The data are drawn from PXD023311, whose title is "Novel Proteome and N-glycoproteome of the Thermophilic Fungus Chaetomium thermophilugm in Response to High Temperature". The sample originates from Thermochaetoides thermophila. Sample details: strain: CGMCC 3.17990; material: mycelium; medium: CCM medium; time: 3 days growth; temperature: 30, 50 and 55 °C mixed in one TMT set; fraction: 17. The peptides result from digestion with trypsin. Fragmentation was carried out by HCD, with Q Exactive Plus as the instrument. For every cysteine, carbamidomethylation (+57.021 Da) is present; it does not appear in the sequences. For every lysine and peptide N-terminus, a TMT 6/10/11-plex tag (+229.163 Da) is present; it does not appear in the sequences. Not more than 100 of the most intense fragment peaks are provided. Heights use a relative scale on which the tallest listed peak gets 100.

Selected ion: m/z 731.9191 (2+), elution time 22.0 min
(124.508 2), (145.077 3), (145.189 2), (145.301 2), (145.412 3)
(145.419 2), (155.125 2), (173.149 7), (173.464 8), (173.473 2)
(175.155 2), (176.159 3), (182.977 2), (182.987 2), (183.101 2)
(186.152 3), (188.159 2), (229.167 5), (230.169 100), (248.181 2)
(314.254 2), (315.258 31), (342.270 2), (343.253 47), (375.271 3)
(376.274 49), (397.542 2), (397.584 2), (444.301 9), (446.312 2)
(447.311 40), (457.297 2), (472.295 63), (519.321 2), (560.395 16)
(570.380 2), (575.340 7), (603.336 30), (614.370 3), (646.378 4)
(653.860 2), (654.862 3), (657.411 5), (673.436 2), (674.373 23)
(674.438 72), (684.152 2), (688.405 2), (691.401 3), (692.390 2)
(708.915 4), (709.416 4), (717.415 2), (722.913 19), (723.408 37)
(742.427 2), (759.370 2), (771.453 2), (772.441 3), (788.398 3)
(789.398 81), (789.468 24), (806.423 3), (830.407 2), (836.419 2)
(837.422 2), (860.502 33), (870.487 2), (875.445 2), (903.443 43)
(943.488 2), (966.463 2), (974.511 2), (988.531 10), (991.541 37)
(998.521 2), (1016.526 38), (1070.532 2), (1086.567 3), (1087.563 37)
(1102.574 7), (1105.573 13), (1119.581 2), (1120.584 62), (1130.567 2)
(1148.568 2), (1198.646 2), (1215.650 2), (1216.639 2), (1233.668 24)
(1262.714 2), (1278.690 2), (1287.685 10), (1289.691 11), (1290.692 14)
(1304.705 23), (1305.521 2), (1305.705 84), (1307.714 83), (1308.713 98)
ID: IEMADNLAK
Confidence: 99%
Modifications: only the fixed ones; Calculated monoisotopic mass: 1461.8267 Da; Explained intensity: 65%; Cleavages seen: 8 of 8; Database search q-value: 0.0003; From protein: Mitochondrial outer membrane protein porin (CTHT_0063120, G0SEB1); Protein's organism: Chaetomium thermophilum; Neutral mass: 1461.824 Da
Peak assignments:
intact tag: 230.169
a1: 315.258
b1: 343.253
y1: 376.274
a2: 444.301
y2: 447.311
b2: 472.295
y3: 560.395
a3: 575.340
b3: 603.336
a4: 646.378
y4-NH3: 657.411
b4: 674.373
y4: 674.438
prec-H2O^2+: 722.913
prec-NH3^2+: 723.408
y5-H2O: 771.453
y5-NH3: 772.441
b5: 789.398
y5: 789.468
y6: 860.502
a6: 875.445
b6: 903.443
y7-NH3: 974.511
a7: 988.531
y7: 991.541
b7-H2O: 998.521
b7: 1016.526
b8-NH3: 1070.532
b8: 1087.563
y8-H2O: 1102.574
y8: 1120.584